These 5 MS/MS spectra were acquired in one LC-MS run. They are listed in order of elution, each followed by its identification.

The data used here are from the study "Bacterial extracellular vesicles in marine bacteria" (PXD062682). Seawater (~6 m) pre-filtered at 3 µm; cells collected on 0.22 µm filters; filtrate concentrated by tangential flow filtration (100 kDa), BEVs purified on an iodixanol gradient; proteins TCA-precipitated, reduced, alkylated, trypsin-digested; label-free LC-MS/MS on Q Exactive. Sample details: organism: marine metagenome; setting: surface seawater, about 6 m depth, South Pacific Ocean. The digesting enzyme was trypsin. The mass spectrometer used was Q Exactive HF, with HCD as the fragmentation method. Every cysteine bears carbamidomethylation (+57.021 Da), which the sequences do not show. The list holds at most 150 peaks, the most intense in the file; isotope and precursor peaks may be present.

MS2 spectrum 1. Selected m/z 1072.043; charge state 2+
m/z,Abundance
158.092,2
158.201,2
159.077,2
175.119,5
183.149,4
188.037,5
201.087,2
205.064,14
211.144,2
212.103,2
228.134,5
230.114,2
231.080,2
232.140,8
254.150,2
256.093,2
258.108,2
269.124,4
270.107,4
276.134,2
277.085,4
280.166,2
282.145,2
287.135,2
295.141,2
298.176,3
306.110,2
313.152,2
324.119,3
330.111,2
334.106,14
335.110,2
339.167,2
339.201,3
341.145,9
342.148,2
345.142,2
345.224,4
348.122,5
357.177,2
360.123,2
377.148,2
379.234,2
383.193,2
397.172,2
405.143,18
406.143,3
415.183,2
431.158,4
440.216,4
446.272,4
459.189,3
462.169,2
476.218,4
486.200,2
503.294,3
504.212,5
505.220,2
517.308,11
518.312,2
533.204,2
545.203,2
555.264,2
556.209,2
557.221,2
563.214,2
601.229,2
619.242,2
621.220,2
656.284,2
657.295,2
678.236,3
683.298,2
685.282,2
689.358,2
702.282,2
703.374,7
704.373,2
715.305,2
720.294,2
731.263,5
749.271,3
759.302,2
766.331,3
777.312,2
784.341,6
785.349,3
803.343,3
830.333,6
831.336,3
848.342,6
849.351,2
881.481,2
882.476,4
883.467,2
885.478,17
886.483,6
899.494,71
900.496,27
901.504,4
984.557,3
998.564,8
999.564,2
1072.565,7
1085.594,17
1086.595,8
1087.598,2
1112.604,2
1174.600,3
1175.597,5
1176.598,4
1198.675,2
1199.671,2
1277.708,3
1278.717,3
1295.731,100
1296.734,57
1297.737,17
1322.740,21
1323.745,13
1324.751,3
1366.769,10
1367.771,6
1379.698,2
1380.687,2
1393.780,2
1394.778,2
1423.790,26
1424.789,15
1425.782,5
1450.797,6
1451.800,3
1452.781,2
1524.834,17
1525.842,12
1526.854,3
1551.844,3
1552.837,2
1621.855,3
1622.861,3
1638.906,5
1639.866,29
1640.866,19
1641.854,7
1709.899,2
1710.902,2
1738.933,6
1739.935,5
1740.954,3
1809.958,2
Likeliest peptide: GM[Oxidation]EAVDTGAPISVPVGEATLGR
Estimated confidence: 0.99
Next best: none close
Labelled peaks: 158.092 = y1-NH3+; 159.077 = internal TG; 175.119 = y1+; 183.149 = internal PI-CO; 201.087 = internal EA; 205.064 = b2+; 211.144 = internal PI; 212.103 = internal TGA-H2O; 230.114 = internal TGA; 232.140 = y2+; 254.150 = internal PVG; 258.108 = internal GEA; 270.107 = b3-CH4SO+; 277.085 = internal M[Oxidation]E; 280.166 = internal PIS-H2O; 298.176 = internal PIS; 306.110 = a3+; 330.111 = internal M[Oxidation]EA-H2O; 334.106 = b3+; 335.110 = b3+ M+1; 339.201 = internal GAPI; 341.145 = b4-CH4SO+; 342.148 = b4-CH4SO+ M+1; 345.142 = internal DTGA; 345.224 = y3+; 348.122 = internal M[Oxidation]EA; 357.177 = internal VGEA; 377.148 = a4+; 383.193 = internal PVGE; 405.143 = b4+; 406.143 = b4+ M+1; 415.183 = internal EAVD; 440.216 = b5-CH4SO+; 446.272 = y4+; 476.218 = a5+; 486.200 = b5-H2O+; 504.212 = b5+; 505.220 = b5+ M+1; 517.308 = y5+; 518.312 = y5+ M+1; 601.229 = b6-H2O+; 619.242 = b6+; 656.284 = b7-CH4SO+; 702.282 = b7-H2O+; 703.374 = y7+; 704.373 = y7+ M+1; 720.294 = b7+; 759.302 = b8-H2O+; 777.312 = b8+; 784.341 = b9-CH4SO+; 785.349 = b9-CH4SO+ M+1; 830.333 = b9-H2O+; 831.336 = b9-H2O+ M+1; 848.342 = b9+; 849.351 = b9+ M+1; 881.481 = y9-H2O+; 882.476 = y9-NH3+; 899.494 = y9+; 900.496 = y9+ M+1; 901.504 = y9+ M+2; 998.564 = y10+; 999.564 = y10+ M+1; 1085.594 = y11+; 1086.595 = y11+ M+1; 1087.598 = y11+ M+2; 1198.675 = y12+; 1199.671 = y12+ M+1; 1295.731 = y13+; 1296.734 = y13+ M+1; 1297.737 = y13+ M+2; 1366.769 = y14+; 1367.771 = y14+ M+1; 1423.790 = y15+; 1424.789 = y15+ M+1; 1425.782 = y15+ M+2; 1524.834 = y16+; 1525.842 = y16+ M+1; 1526.854 = y16+ M+2; 1621.855 = y17-H2O+; 1622.861 = y17-H2O+ M+1; 1639.866 = y17+; 1640.866 = y17+ M+1; 1738.933 = y18+; 1739.935 = y18+ M+1; 1809.958 = y19+

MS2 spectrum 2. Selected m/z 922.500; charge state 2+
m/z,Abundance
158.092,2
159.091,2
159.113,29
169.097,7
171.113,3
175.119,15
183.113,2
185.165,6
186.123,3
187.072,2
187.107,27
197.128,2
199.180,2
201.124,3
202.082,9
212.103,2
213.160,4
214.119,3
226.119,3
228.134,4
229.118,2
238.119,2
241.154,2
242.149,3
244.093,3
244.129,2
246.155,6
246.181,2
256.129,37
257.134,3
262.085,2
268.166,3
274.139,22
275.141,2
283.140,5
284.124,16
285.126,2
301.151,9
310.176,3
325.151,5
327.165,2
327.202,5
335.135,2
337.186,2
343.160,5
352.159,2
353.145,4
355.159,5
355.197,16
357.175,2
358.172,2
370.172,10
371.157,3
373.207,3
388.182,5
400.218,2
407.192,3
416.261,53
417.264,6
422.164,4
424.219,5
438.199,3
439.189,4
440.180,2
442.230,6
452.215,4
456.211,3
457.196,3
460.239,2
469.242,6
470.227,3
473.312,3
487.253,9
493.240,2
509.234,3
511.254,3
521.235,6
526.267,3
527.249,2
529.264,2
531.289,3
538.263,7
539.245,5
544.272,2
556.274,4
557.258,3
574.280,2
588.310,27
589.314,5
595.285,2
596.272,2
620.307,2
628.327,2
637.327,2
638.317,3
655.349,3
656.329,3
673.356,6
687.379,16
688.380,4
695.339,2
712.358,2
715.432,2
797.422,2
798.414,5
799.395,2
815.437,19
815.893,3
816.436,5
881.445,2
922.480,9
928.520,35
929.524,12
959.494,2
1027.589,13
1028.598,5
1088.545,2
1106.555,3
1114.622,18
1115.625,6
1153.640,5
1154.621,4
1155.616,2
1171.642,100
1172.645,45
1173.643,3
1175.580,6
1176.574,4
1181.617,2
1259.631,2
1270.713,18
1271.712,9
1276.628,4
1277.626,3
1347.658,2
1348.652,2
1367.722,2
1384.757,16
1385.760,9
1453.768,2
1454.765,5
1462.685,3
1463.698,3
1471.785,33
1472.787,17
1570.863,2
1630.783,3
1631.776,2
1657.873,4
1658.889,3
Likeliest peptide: SVSVSNVGSVLQVGDGIAR
Estimated confidence: 0.99
Next best: none close
Labelled peaks: 158.092 = y1-NH3+; 159.113 = a2+; 169.097 = b2-H2O+; 171.113 = internal GI; 175.119 = y1+; 185.165 = internal VL-CO; 186.123 = internal NV-CO; 187.107 = b2+; 202.082 = internal SN; 213.160 = internal VL; 214.119 = internal NV; 226.119 = internal VGS-H2O; 228.134 = internal QV; 242.149 = internal LQ; 244.129 = internal VGS; 246.155 = y2+; 256.129 = b3-H2O+; 257.134 = b3-H2O+ M+1; 274.139 = b3+; 275.141 = b3+ M+1; 283.140 = internal VSN-H2O; 301.151 = internal VSN; 343.160 = internal GDGI; 355.197 = b4-H2O+; 357.175 = internal DGIA; 358.172 = internal SNVG; 373.207 = b4+; 388.182 = internal SVSN; 400.218 = internal VSNV; 416.261 = y4+; 417.264 = y4+ M+1; 442.230 = b5-H2O+; 460.239 = b5+; 531.289 = y5+; 556.274 = b6-H2O+; 557.258 = b6-NH3+; 574.280 = b6+; 588.310 = y6+; 589.314 = y6+ M+1; 656.329 = b7-NH3+; 673.356 = b7+; 687.379 = y7+; 688.380 = y7+ M+1; 712.358 = b8-H2O+; 797.422 = y8-H2O+; 798.414 = y8-NH3+; 799.395 = b9-H2O+; 815.437 = y8+; 816.436 = y8+ M+1; 928.520 = y9+; 929.524 = y9+ M+1; 1027.589 = y10+; 1028.598 = y10+ M+1; 1114.622 = y11+; 1115.625 = y11+ M+1; 1153.640 = y12-H2O+; 1154.621 = y12-NH3+; 1155.616 = y12-NH3+ M+1; 1171.642 = y12+; 1172.645 = y12+ M+1; 1173.643 = y12+ M+2; 1270.713 = y13+; 1271.712 = y13+ M+1; 1367.722 = y14-NH3+; 1384.757 = y14+; 1385.760 = y14+ M+1; 1453.768 = y15-H2O+; 1454.765 = y15-NH3+; 1471.785 = y15+; 1472.787 = y15+ M+1; 1570.863 = y16+; 1657.873 = y17+; 1658.889 = y17+ M+1

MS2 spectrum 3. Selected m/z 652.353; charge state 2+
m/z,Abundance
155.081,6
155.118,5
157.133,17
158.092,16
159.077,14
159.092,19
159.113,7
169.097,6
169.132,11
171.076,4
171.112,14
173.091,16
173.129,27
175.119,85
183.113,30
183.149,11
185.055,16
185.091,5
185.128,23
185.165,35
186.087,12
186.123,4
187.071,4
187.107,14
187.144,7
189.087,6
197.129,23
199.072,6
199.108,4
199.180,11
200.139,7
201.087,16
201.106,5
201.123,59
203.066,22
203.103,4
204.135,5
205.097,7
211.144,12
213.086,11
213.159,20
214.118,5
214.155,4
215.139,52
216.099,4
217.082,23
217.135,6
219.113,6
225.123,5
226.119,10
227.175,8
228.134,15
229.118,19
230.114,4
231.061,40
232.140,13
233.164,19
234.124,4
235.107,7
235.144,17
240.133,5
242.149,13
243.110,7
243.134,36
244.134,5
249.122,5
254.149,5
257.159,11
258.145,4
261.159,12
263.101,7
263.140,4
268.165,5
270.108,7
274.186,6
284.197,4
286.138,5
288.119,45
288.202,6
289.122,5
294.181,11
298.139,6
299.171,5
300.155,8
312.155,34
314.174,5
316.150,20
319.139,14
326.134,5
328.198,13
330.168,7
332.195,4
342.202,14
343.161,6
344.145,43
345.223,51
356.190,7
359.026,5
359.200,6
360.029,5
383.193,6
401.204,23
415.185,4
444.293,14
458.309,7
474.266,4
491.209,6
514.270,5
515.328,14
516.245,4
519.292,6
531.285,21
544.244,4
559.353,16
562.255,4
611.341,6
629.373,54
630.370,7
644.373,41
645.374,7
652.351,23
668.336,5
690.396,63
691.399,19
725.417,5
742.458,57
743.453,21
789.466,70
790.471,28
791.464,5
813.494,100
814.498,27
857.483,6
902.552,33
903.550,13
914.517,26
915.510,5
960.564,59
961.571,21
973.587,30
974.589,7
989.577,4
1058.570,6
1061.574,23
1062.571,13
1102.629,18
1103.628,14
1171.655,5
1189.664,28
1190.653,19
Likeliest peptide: DDLFAINAGIVR
Estimated confidence: 0.99
Next best: none close
Labelled peaks: 158.092 = y1-NH3+; 175.119 = y1+; 203.066 = a2+; 231.061 = b2+; 242.149 = internal AGI; 243.110 = internal NAG; 257.159 = y2-NH3+; 274.186 = y2+; 299.171 = internal AIN; 316.150 = a3+; 326.134 = b3-H2O+; 332.195 = internal LFA; 344.145 = b3+; 356.190 = internal INAG; 444.293 = y4+; 491.209 = b4+; 515.328 = y5+; 544.244 = b5-H2O+; 562.255 = b5+; 629.373 = y6+; 630.370 = y6+ M+1; 652.351 = prec++; 742.458 = y7+; 813.494 = y8+; 814.498 = y8+ M+1; 960.564 = y9+; 961.571 = y9+ M+1; 1171.655 = y11-NH3+

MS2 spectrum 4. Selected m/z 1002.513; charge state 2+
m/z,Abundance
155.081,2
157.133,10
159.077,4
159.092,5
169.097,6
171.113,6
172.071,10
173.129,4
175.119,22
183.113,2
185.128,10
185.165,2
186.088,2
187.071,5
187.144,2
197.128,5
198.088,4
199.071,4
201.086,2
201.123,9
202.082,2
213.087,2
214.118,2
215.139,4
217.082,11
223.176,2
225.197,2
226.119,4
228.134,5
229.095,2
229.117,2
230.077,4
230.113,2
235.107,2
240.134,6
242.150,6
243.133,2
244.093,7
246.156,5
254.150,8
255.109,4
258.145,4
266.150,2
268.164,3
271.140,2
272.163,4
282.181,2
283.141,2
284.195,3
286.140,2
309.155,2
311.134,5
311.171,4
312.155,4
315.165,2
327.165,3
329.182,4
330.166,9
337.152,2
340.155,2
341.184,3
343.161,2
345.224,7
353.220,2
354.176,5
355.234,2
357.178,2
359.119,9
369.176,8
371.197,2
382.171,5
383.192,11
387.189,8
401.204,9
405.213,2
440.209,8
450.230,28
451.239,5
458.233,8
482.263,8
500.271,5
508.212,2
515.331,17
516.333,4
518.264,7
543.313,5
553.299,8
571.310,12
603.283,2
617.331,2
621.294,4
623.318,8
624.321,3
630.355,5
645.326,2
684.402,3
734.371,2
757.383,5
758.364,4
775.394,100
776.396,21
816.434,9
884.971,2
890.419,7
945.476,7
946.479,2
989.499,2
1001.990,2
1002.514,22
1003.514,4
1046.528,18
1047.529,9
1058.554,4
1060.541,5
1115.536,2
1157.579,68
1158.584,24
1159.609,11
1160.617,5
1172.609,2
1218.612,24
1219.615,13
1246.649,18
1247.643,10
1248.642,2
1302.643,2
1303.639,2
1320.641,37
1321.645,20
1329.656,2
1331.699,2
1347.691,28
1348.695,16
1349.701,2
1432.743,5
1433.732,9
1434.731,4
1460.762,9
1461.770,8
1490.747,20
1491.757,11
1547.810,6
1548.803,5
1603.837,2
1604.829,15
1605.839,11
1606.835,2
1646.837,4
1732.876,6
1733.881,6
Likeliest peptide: SIAEIGIYPAVDPLDSTSR
Estimated confidence: 0.90
Next best: none close
Labelled peaks: 157.133 = internal IA-CO; 169.097 = internal PA; 171.113 = internal IG; 173.129 = a2+; 175.119 = y1+; 183.113 = b2-H2O+; 185.128 = internal IA; 201.086 = internal AE; 201.123 = b2+; 213.087 = internal DP; 215.139 = internal EI-CO; 229.117 = internal LD; 243.133 = internal EI; 254.150 = b3-H2O+; 268.164 = internal PAV; 272.163 = b3+; 284.195 = internal IGI; 286.140 = internal AVD; 312.155 = internal VDP; 383.192 = b4-H2O+; 401.204 = b4+; 450.230 = y4+; 543.313 = a6+; 553.299 = b6-H2O+; 571.310 = b6+; 757.383 = y7-H2O+; 758.364 = y7-NH3+; 775.394 = y7+; 776.396 = y7+ M+1; 890.419 = y8+; 989.499 = y9+; 1002.514 = prec++; 1157.579 = y11+; 1158.584 = y11+ M+1; 1302.643 = y12-H2O+; 1303.639 = y12-H2O+ M+1; 1320.641 = y12+; 1321.645 = y12+ M+1; 1433.732 = y13+; 1434.731 = y13+ M+1; 1490.747 = y14+; 1491.757 = y14+ M+1; 1603.837 = y15+; 1732.876 = y16+; 1733.881 = y16+ M+1

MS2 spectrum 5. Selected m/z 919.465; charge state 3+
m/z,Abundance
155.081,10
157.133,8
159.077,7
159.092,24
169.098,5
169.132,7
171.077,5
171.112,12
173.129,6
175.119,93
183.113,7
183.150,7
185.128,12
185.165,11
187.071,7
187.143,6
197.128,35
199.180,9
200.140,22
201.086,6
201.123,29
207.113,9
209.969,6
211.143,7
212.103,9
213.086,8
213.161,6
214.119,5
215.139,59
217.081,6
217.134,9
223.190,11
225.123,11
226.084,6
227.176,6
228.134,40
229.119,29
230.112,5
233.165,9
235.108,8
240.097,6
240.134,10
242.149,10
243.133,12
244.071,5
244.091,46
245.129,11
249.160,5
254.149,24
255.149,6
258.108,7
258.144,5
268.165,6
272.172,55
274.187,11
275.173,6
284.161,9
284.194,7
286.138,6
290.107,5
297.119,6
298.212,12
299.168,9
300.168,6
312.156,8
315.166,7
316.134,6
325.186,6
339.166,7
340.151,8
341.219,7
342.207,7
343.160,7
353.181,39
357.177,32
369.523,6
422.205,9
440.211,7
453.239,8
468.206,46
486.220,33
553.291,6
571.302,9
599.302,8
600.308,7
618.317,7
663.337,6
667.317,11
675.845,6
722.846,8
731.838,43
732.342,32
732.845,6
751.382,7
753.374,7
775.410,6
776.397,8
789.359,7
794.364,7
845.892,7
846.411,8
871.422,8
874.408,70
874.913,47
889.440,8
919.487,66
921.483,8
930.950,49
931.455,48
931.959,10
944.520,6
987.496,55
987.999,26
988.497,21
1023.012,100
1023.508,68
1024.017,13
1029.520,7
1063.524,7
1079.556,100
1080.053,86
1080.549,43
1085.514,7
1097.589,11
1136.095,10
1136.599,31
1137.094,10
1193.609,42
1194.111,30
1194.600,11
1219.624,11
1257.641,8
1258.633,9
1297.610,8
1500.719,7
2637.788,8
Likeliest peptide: ELQDIIAILGLDELSEDDRQTVDR
Estimated confidence: 0.90
Next best: none close
Labelled peaks: 157.133 = internal IA-CO; 171.112 = internal LG; 173.129 = internal LS-CO; 175.119 = y1+; 183.113 = internal LS-H2O; 185.128 = internal IA; 199.180 = internal II-CO; 201.123 = internal LS; 212.103 = internal QT-H2O; 215.139 = a2+; 217.081 = internal SE; 225.123 = b2-H2O+; 227.176 = internal II; 229.119 = internal DI; 230.112 = internal QT; 242.149 = internal LQ; 243.133 = b2+; 244.091 = internal QD; 286.138 = internal GLD; 298.212 = internal IIA; 353.181 = b3-H2O+; 357.177 = internal LQD; 468.206 = b4-H2O+; 486.220 = b4+; 599.302 = b5+; 618.317 = y5+; 667.317 = y11++; 722.846 = y12-H2O++; 731.838 = y12++; 732.342 = y12++ M+1; 732.845 = y12++ M+2; 789.359 = y13++; 845.892 = y14++; 874.408 = y15++; 874.913 = y15++ M+1; 889.440 = y7+; 930.950 = y16++; 931.455 = y16++ M+1; 931.959 = y16++ M+2; 987.496 = y17++; 987.999 = y17++ M+1; 988.497 = y17++ M+2; 1023.012 = y18++; 1023.508 = y18++ M+1; 1024.017 = y18++ M+2; 1079.556 = y19++; 1080.053 = y19++ M+1; 1080.549 = y19++ M+2; 1136.095 = y20++; 1193.609 = y21++; 1194.111 = y21++ M+1; 1257.641 = y22++